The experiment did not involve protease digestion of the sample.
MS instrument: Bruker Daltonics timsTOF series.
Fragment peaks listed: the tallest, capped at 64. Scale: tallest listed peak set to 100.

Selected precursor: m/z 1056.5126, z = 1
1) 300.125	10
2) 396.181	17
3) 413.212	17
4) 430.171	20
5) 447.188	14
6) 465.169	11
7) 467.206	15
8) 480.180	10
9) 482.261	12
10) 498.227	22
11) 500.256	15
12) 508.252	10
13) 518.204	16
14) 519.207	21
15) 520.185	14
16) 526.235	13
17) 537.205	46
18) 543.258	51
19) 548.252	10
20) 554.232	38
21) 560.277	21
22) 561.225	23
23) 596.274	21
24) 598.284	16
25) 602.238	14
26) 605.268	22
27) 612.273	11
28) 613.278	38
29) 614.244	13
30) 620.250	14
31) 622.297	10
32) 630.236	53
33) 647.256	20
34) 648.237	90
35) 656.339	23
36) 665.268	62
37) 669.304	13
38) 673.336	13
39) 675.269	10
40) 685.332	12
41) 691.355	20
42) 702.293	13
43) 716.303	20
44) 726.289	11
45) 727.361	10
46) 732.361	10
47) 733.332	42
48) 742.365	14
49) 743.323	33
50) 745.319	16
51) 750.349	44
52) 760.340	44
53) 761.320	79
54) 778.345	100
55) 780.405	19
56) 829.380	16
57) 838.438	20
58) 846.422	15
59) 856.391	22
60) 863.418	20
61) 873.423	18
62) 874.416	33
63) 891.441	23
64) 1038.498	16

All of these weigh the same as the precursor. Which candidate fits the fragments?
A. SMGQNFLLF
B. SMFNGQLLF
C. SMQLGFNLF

B, sequence SMFNGQLLF.

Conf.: 99%
Interpreted peaks:
int. NGQ: 300.125
int. NGQL: 413.212
int. FNGQ: 447.188
b4: 480.180
b5-H2O: 519.207
b5-NH3: 520.185
b5: 537.205
b6-H2O: 647.256
b6-NH3: 648.237
b6: 665.268
y6: 691.355
a7: 750.349
b7-H2O: 760.340
b7-NH3: 761.320
b7: 778.345
y7: 838.438
b8-H2O: 873.423
b8-NH3: 874.416
b8: 891.441
parent-H2O: 1038.498